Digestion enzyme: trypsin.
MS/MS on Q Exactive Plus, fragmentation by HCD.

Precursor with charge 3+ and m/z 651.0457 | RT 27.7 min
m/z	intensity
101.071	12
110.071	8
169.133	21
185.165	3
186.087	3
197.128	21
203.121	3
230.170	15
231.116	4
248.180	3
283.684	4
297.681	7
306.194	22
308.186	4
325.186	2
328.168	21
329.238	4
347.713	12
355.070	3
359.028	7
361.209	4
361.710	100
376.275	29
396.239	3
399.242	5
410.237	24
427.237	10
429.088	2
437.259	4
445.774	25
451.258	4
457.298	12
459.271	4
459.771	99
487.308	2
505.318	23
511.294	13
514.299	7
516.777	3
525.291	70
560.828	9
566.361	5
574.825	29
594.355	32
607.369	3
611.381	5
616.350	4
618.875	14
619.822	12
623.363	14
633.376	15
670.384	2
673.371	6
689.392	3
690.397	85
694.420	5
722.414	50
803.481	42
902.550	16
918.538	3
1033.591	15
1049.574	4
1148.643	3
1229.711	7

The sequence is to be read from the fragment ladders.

A precursor at m/z 651.0457 with charge 3+ means a neutral mass of 1950.115 Da.

We read the y series from the C-terminus, starting from water plus a proton (19.018):
y1 376.275: +357.257 = K(+229.16)
y2 505.318: +129.043 = E
y3 633.376: +128.058 = Q
y4 690.397: +57.021 = G
y5 803.481: +113.084 = L/I
y6 902.550: +99.069 = V
y7 1033.591: +131.041 = M
y9 1229.711: +196.120 = perhaps P + V (order unknown)
Last y -> MH+ (whole peptide): 721.41 = residues not identified by this step

b series read N-terminus first; origin at a proton (1.007):
b1 329.238: +328.231 = V with the terminal +229.16
b2 457.298: +128.060 = Q
b3 594.355: +137.057 = H
b4 722.414: +128.059 = Q
b6 918.538: +196.124 = perhaps P + V (order unknown)
b7 1049.574: +131.036 = M
b8 1148.643: +99.069 = V

The steps fix (tmt)-VQHQ[gap 196.124]MVLGQEK(tmt), where a mass stands for residues that they leave open. L = Leu or Ile.

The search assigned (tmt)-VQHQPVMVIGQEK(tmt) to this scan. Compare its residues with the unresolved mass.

196.124 = PV (calculated 196.121)
Calculated mass 1950.113 Da; observed 1950.115 Da.

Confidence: confident, 99%
Fragment ions: 101.071 is immonium Q, 110.071 is immonium H, 169.133 is internal-PV-28, 186.087 is internal-GQ, 197.128 is internal-PV, 203.121 is internal-VM-28, 230.170 is whole tag, 231.116 is internal-VM, 297.681 is b3^2, 308.186 is y3-18^2, 325.186 is internal-QPV, 328.168 is internal-PVM, 329.238 is b1, 361.710 is b4^2, 376.275 is y1, 410.237 is b5^2, 427.237 is internal-PVMV, 451.258 is b6-17^2, 457.298 is b2, 459.771 is b6^2, 487.308 is y2-18, 505.318 is y2, 516.777 is b7-17^2, 525.291 is b7^2, 566.361 is a3, 574.825 is b8^2, 594.355 is b3, 616.350 is y3-17, 633.376 is y3, 670.384 is y10-18^2, 673.371 is y4-17, 690.397 is y4, 694.420 is a4, 722.414 is b4, 803.481 is y5, 902.550 is y6, 918.538 is b6, 1033.591 is y7, 1049.574 is b7, 1148.643 is b8, 1229.711 is y9